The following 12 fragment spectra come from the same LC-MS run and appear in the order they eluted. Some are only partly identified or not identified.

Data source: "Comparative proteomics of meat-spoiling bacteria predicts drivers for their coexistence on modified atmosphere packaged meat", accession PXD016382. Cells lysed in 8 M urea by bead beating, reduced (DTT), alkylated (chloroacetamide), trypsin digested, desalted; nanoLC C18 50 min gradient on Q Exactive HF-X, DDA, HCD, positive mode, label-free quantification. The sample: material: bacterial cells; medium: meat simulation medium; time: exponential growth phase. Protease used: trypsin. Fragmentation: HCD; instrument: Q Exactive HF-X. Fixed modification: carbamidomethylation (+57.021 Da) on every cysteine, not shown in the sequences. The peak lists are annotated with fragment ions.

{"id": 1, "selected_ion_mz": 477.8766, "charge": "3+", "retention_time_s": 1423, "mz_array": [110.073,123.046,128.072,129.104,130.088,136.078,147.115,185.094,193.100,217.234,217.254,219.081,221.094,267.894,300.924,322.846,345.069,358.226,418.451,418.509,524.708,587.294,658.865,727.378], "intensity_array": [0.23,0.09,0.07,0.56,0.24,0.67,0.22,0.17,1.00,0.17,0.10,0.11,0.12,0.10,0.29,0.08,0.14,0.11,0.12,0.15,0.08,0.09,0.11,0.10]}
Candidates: unknown
Measured neutral mass: 1430.608 Da

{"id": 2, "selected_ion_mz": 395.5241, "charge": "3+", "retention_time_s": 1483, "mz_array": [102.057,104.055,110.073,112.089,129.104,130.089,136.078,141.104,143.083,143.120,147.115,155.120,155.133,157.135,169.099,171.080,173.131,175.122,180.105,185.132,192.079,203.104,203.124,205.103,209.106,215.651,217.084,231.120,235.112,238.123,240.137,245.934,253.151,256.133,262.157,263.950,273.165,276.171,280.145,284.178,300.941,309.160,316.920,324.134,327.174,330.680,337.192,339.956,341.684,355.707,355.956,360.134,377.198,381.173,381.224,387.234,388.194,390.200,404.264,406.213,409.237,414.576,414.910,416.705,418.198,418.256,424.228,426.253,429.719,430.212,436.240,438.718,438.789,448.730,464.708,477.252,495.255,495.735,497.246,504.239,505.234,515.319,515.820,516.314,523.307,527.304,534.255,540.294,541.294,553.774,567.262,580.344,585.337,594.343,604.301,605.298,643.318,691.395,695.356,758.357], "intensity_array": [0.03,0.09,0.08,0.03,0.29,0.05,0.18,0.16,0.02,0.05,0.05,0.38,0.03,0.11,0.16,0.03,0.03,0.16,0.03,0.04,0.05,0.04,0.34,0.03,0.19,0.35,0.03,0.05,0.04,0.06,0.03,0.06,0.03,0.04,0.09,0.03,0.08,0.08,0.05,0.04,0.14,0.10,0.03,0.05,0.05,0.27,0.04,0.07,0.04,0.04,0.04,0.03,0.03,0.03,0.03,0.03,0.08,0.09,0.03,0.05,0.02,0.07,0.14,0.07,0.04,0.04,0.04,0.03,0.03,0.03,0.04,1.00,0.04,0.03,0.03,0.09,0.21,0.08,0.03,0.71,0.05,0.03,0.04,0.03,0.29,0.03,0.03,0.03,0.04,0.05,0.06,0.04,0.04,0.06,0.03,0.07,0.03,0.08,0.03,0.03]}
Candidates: no peptide assigned
Measured neutral mass: 1183.550 Da

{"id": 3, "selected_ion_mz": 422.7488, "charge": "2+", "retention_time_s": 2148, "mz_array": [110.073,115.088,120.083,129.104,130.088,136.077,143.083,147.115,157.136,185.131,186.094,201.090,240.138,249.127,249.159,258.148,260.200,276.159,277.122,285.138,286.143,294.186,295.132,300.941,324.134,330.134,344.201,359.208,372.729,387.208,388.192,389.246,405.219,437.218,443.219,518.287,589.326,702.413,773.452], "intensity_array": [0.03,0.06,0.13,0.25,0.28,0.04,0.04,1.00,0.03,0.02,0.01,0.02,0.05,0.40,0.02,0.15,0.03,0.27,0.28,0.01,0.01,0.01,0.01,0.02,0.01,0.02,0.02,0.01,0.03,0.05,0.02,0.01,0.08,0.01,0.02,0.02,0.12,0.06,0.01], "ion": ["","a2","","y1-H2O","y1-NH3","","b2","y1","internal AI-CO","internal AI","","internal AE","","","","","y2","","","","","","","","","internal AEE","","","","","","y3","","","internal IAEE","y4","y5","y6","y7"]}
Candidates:
* AAIAEELK, 98%
Modifications: none; Backbone bonds with an ion: 7 of 7; Protein: Membrane protein insertase YidC (yidC, A0AAW9K1B9); Measured neutral mass: 843.483 Da

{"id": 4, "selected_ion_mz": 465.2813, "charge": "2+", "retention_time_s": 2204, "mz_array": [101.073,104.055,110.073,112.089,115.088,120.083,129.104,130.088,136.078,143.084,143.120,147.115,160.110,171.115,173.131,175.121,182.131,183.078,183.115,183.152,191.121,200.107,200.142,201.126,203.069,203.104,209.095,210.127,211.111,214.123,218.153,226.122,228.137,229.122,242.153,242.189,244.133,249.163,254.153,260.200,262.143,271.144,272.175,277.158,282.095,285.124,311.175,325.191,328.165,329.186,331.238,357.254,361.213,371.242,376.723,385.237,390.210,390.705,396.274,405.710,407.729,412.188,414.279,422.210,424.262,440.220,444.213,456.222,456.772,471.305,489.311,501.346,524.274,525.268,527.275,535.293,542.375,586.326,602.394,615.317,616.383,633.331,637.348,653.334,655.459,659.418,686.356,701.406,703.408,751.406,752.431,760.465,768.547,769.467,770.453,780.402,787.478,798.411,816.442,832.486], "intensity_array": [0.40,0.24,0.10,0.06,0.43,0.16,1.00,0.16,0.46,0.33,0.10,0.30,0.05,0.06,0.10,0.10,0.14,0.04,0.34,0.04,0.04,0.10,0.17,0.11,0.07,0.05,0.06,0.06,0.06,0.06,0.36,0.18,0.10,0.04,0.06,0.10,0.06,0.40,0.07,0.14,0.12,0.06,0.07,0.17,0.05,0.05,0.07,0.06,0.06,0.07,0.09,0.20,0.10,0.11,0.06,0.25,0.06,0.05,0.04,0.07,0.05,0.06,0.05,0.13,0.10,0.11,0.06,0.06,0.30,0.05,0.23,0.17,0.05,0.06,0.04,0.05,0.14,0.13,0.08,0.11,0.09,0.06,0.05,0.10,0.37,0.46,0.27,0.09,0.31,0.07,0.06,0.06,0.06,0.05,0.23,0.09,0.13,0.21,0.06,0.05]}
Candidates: no peptide assigned
Measured neutral mass: 928.548 Da

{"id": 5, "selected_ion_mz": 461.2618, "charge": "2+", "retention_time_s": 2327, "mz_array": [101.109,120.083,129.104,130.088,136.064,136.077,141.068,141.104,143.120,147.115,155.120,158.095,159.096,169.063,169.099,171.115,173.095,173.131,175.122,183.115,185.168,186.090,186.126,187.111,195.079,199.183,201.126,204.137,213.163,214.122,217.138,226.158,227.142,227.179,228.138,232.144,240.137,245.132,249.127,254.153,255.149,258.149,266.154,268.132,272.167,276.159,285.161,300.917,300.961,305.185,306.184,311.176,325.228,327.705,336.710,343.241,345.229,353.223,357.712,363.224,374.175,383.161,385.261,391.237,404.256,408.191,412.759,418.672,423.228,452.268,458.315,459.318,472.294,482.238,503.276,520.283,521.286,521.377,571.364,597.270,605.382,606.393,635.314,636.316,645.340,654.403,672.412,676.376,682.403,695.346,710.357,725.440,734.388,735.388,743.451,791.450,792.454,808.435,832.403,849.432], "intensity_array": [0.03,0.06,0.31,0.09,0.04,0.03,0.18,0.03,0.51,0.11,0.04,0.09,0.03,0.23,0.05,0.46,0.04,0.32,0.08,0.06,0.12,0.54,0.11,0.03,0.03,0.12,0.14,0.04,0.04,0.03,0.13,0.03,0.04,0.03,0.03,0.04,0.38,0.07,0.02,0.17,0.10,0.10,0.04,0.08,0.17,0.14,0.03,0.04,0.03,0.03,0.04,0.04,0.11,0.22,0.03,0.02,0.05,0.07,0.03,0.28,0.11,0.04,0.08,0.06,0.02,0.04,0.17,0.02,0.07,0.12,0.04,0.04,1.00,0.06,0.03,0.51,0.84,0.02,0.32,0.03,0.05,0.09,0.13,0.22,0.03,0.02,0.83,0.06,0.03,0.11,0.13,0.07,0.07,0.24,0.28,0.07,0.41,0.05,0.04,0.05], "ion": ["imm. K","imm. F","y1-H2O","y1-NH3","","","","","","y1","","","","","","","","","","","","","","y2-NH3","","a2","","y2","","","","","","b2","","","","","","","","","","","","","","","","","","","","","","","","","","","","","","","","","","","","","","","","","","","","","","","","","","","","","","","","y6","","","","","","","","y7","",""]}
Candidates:
* ILTENFGK, 45%
Measured neutral mass: 920.509 Da
Likely interfering peptide: KGEFLIGR (2+), giving 175.122 y1, 186.126 b2, 232.144 y2, 345.229 y3, 458.315 y4, 605.382 y5, 791.450 y7

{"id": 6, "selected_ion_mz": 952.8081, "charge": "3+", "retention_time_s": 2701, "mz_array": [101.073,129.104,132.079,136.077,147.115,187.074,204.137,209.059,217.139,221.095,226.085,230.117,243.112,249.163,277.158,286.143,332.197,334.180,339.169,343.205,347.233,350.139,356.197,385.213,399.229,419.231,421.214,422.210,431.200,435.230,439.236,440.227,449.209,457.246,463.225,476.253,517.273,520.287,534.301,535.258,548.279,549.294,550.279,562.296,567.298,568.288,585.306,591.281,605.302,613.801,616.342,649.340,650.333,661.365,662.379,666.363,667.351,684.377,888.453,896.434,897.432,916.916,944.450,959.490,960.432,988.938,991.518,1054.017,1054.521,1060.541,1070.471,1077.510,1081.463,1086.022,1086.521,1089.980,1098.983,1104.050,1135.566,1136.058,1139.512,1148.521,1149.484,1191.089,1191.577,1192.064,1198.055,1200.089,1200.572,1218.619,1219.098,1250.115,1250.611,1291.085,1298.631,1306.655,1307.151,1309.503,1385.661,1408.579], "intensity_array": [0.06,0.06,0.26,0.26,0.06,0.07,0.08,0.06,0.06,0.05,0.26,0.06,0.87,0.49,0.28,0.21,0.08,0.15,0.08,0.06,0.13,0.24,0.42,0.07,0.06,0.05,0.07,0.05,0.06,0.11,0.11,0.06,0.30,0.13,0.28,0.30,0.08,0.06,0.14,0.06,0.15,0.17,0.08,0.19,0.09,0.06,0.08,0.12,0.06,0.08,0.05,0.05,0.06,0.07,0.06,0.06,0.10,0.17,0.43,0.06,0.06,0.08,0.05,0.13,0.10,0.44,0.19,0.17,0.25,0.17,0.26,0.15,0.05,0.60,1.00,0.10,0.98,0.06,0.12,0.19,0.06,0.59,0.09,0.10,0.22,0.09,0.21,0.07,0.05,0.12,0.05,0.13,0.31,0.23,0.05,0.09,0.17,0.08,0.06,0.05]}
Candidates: unknown
Measured neutral mass: 2855.402 Da

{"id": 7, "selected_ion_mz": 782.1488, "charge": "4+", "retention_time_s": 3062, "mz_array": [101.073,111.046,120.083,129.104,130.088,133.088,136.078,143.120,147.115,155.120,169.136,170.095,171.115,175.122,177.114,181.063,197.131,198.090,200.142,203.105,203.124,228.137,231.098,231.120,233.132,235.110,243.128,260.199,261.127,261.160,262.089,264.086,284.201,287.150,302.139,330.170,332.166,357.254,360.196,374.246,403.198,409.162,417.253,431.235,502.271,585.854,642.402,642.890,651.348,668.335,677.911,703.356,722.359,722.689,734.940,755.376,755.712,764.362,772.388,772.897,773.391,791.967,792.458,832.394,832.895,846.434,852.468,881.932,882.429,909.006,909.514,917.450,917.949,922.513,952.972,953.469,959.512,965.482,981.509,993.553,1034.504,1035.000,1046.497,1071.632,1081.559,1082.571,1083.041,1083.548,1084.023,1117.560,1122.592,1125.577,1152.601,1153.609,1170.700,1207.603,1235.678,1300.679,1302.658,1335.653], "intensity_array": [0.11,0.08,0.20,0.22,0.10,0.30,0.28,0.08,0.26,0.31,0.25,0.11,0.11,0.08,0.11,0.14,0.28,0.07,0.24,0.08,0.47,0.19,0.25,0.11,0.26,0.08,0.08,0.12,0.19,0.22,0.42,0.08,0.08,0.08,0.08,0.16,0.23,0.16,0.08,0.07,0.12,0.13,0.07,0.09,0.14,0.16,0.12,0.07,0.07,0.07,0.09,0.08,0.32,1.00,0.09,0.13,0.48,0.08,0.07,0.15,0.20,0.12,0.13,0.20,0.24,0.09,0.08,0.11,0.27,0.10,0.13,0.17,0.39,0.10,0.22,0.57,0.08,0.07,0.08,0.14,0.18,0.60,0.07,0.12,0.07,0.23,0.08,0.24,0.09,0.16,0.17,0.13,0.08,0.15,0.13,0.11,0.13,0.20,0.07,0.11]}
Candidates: unassigned
Measured neutral mass: 3124.566 Da

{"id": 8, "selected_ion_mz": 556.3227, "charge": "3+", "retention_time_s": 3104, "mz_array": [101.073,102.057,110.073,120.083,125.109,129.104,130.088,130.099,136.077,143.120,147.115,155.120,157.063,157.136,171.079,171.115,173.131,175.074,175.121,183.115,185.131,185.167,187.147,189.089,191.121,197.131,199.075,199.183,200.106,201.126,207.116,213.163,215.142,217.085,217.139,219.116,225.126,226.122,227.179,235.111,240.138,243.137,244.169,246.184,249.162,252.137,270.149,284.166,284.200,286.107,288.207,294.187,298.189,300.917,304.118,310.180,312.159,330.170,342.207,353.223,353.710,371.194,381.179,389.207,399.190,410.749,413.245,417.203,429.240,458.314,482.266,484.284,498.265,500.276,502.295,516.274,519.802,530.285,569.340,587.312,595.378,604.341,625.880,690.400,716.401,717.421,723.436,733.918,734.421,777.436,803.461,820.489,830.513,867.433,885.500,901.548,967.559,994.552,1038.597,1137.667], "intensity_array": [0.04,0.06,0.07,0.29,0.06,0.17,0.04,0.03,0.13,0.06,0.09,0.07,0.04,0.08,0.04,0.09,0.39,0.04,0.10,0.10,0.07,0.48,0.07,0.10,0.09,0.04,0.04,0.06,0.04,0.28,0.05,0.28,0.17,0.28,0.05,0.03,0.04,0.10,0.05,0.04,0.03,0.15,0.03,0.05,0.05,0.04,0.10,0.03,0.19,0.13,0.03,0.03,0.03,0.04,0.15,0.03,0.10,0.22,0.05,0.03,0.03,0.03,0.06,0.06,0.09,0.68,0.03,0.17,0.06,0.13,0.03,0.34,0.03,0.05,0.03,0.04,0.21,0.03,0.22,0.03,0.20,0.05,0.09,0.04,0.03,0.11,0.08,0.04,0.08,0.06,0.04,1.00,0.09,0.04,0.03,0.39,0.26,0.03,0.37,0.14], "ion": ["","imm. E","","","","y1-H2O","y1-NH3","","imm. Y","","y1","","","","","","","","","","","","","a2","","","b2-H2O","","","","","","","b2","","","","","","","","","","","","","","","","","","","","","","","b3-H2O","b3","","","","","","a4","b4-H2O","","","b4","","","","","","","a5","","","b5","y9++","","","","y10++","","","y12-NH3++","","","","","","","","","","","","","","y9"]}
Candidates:
* SELSIEYKIEIKSK, 55%
Measured neutral mass: 1665.946 Da

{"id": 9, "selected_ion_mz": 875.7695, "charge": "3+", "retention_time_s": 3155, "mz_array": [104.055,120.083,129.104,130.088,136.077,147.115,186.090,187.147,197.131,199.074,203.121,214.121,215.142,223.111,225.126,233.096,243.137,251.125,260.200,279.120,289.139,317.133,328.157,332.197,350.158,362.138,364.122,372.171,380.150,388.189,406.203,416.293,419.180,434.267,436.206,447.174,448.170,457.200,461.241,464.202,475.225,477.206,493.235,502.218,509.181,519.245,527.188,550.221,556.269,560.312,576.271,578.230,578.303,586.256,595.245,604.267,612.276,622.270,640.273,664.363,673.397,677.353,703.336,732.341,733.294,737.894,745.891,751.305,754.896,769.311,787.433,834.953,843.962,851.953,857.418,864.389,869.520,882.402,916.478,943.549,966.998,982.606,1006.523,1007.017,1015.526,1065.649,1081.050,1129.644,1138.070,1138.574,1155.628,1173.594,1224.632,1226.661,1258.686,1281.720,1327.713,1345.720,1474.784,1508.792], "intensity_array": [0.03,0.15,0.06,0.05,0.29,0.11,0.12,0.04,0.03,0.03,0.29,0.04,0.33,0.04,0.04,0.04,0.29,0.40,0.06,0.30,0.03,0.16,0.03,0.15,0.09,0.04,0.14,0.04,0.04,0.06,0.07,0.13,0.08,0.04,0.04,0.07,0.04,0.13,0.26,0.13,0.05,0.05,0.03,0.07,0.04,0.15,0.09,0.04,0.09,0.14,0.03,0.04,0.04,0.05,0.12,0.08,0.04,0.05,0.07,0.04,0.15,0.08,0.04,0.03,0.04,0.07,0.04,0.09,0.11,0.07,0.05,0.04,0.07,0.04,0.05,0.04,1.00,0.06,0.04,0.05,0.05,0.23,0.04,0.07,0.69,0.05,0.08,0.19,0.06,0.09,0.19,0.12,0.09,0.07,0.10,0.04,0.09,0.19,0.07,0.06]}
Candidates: no reliable match
Measured neutral mass: 2624.287 Da

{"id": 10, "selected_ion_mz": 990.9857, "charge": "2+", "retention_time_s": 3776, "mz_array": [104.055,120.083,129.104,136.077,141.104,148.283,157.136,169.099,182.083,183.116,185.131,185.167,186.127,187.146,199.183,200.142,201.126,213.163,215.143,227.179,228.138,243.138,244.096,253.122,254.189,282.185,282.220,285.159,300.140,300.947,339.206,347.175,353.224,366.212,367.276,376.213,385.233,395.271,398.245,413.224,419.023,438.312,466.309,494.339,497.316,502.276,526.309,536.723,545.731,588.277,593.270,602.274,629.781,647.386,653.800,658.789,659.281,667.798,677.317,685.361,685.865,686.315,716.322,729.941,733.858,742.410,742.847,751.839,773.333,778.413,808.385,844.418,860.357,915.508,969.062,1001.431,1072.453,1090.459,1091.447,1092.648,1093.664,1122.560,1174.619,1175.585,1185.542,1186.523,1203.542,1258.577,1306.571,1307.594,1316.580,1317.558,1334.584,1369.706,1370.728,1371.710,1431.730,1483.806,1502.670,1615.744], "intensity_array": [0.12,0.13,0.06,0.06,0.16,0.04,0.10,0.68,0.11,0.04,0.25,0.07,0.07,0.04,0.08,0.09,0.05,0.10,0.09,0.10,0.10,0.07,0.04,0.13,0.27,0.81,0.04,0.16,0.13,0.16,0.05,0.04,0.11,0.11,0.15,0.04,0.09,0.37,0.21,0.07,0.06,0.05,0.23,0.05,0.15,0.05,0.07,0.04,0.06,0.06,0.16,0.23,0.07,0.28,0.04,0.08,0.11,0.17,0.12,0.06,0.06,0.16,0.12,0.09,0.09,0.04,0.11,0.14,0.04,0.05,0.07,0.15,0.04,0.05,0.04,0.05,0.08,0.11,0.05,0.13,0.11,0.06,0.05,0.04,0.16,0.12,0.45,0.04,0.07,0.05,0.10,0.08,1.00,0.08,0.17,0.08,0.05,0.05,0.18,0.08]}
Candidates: unknown
Measured neutral mass: 1979.957 Da

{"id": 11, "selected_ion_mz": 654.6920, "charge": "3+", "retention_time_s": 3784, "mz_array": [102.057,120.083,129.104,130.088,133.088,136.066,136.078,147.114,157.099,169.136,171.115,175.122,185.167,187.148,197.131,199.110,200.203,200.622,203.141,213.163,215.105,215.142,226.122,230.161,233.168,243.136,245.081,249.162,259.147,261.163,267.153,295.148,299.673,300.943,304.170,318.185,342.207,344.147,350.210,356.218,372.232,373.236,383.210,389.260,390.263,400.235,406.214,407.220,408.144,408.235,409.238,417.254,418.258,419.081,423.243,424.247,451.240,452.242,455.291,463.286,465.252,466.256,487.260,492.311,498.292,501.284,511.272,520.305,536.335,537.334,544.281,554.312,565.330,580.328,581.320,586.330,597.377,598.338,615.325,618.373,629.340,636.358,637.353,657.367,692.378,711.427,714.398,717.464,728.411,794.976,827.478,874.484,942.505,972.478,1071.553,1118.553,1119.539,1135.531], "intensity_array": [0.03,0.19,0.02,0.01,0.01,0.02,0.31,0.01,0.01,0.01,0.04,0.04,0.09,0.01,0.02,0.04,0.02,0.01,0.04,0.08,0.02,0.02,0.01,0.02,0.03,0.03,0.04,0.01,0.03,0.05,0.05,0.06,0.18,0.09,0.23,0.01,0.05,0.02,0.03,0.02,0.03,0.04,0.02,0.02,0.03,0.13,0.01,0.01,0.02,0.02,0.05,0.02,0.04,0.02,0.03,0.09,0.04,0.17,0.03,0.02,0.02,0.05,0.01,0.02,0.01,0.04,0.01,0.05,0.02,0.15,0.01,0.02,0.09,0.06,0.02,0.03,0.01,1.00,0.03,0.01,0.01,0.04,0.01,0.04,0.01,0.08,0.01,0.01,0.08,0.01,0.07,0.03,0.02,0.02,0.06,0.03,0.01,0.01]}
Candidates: no reliable match
Measured neutral mass: 1961.054 Da

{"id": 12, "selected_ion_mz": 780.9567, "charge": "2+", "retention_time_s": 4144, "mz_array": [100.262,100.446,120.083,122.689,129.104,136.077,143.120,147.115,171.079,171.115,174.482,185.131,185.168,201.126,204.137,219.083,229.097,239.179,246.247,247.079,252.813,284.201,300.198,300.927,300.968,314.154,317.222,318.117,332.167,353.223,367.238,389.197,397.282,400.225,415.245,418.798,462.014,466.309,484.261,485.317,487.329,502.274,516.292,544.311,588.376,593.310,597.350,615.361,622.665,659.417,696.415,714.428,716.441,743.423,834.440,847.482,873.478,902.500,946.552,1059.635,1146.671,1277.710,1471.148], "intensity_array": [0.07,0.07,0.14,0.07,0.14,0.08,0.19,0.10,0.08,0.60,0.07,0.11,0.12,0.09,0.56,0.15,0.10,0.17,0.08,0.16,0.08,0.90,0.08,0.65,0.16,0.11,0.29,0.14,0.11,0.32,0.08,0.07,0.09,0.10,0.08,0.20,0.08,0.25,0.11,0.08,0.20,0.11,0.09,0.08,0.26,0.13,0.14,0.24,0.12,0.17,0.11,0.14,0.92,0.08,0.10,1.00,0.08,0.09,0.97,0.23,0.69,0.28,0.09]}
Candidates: none found
Measured neutral mass: 1559.899 Da